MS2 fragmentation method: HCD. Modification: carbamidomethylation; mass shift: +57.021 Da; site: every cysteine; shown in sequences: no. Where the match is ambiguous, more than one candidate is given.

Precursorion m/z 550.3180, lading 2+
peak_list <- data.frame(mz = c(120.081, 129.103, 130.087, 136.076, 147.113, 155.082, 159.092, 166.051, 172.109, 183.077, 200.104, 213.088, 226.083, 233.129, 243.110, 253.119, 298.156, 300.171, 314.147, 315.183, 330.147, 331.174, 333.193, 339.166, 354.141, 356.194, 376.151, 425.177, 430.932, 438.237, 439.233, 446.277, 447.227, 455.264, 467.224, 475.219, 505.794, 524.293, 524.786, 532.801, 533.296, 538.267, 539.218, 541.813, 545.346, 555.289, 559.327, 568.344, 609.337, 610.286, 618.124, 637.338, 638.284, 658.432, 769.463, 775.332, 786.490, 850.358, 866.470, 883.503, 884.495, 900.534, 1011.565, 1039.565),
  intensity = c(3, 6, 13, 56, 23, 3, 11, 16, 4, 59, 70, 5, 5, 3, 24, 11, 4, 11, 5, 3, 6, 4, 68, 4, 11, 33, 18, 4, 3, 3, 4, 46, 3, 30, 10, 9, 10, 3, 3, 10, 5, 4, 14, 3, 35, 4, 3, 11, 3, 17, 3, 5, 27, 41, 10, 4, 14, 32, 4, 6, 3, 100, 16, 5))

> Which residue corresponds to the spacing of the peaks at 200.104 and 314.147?
The distance between the peaks is 114.043, which fits the residue mass of asparagine (N), 114.043.

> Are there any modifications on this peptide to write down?
Negative.

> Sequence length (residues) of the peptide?
9 residues long.

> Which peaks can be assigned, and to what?
y1 +K 147.11
y2 +W 333.19
y3 +I 446.28
y4 +V 545.35
y5 +L 658.43
y6 +Q 786.49
y7 +N 900.53
b2 +AQ 200.10
b3 +N 314.15
b5 +QL 555.29
y1-H2O 129.10
y1-NH3 130.09
y2-H2O 315.18
y6-NH3 769.46
y7-NH3 883.50
y8-NH3 1011.57
b2-NH3 183.08
b4-NH3 425.18
b5-NH3 538.27
b6-NH3 637.34
a2 172.11
int QN 243.11
int IW 300.17
int NQL 356.19
int NQLV 455.26
imm(W) 159.09

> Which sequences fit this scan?
AQNQLVIWK, probability 0.99

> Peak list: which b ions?
b2, b3 and b5.

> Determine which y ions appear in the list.
y1, y2, y3, y4, y5, y6 and y7.

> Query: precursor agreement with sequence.
Using the theoretical m/z of 550.3166, one obtains an error of +2.6 ppm.